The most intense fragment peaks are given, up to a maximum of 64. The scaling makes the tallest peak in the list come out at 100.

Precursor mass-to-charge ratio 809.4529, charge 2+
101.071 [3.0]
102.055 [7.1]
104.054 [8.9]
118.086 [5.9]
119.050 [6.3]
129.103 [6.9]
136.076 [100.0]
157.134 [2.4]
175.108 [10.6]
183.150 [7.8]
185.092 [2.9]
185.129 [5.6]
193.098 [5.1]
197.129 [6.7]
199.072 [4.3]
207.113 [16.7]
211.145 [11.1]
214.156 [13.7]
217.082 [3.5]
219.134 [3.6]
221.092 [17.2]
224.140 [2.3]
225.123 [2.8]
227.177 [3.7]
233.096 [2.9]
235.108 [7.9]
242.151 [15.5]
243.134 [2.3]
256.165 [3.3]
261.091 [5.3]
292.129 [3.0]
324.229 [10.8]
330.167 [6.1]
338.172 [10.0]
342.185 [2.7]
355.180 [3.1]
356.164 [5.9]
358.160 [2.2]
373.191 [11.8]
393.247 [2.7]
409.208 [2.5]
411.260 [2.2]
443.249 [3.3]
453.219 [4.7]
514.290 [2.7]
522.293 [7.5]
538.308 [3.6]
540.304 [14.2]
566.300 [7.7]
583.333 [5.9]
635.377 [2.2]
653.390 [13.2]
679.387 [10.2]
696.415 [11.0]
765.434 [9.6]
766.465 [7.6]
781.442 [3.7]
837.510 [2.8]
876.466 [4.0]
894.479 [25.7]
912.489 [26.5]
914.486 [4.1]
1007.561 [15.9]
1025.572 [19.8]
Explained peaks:
mz,ion
118.086,y1
175.108,y2
338.172,y3
409.208,y4
242.151,b2
373.191,b3
583.333,b5
696.415,b6
912.489,b8
1025.572,b9
224.140,b2-H2O
225.123,b2-NH3
355.180,b3-H2O
356.164,b3-NH3
453.219,b4-NH3
566.300,b5-NH3
679.387,b6-NH3
765.434,b7-H2O
894.479,b8-H2O
1007.561,b9-H2O
101.071,a1
214.156,a2
157.134,LA-CO internal
183.150,PL-CO internal
185.129,LA internal
193.098,YG-CO internal
199.072,SE-H2O internal
207.113,AY-CO internal
211.145,PL internal
217.082,SE internal
221.092,YG internal
227.177,LL internal
235.108,AY internal
243.134,EI internal
256.165,LAA internal
292.129,AYG internal
324.229,PLL internal
330.167,LSE internal
342.185,LMP internal
411.260,PLLS internal
443.249,LLSE internal
540.304,PLLSE internal
653.390,PLLSEI internal
102.055,imm. E
104.054,imm. M
136.076,imm. Y
Top hit: QLMPLLSEILAAYGV [0.99]
Modifications: none; Cleavages seen: 10 of 14

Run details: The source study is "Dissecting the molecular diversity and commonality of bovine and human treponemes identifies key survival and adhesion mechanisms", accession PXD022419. Sample conditions: material: cell pellet. Cleavage enzyme: trypsin. Measurements were performed with Q Exactive as the instrument.